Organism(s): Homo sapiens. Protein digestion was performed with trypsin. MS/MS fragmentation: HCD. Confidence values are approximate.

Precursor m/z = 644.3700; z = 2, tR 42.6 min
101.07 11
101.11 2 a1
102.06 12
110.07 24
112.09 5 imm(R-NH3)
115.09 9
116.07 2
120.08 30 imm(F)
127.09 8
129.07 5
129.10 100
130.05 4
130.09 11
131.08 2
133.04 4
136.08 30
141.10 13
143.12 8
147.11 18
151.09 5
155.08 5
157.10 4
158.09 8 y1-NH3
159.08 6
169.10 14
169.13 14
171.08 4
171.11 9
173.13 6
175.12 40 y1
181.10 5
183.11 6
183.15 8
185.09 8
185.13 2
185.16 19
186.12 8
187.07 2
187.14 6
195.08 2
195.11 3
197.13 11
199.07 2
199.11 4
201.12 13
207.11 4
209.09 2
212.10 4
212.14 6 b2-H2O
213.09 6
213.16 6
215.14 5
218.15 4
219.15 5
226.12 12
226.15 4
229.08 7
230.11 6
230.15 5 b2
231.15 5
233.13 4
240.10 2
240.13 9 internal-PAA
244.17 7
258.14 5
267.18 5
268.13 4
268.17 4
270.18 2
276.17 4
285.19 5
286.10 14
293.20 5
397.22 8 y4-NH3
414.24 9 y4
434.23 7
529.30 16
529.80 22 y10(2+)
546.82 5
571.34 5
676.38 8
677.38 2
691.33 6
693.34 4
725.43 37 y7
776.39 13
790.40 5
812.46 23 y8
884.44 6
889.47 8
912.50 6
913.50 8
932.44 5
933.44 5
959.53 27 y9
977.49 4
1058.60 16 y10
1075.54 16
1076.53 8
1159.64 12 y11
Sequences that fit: {"KTVFSPTLPAAR": "90%"}
PTMs: none; Precursor mass error: -7.2 ppm; Protein match: Zinc finger CCCH-type antiviral protein 1 (ZC3HAV1, Q7Z2W4); Protein's organism: Homo sapiens; Measured neutral mass: 1286.725 Da; Residues whose order the peaks leave open: P6-L8, P9-A11